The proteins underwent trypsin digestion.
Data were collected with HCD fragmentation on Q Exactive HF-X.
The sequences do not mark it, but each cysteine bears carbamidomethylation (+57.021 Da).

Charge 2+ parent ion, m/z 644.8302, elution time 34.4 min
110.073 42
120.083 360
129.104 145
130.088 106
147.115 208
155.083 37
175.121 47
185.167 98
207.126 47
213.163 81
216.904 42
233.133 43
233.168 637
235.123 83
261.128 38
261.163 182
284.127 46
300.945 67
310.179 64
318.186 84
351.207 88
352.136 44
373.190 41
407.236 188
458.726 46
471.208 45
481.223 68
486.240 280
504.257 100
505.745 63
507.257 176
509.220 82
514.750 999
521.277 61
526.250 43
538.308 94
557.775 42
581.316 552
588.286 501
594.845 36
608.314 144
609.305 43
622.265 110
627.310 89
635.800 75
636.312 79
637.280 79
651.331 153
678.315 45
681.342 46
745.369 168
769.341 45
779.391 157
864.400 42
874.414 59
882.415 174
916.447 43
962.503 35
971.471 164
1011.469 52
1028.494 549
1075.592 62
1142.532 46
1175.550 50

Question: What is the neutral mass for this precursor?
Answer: Multiplying (m/z − 1.00728) by 2 gives a neutral mass of 1287.646 Da.

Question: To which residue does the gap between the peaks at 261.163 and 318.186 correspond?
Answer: The interval measures 57.023 and matches glycine (G), residue mass 57.021.

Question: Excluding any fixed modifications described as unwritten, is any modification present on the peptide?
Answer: No, none.

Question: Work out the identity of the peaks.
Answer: H immonium at 110.073; F immonium at 120.083; y1-H2O at 129.104; y1-NH3 at 130.088; y1 at 147.115; int. GP at 155.083; int. PY-CO at 233.133; a2 at 233.168; int. PY at 261.128; b2 at 261.163; int. GPE at 284.127; y2 at 310.179; b3 at 318.186; y6++ at 373.190; y3 at 407.236; y8++ at 486.240; y4-NH3 at 504.257; y9-H2O++ at 505.745; y9++ at 514.750; y4 at 521.277; y10++ at 588.286; y5 at 608.314; prec-NH3++ at 636.312; b6 at 681.342; y6 at 745.369; b8-H2O at 864.400; y7 at 874.414; b8 at 882.415; y8 at 971.471; y9-NH3 at 1011.469; y9 at 1028.494; b10 at 1142.532; y10 at 1175.550

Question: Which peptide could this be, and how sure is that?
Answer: LFGPEHSNPYK
Conf.: high

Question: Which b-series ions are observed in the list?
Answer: b2, b3, b6, b8 and b10.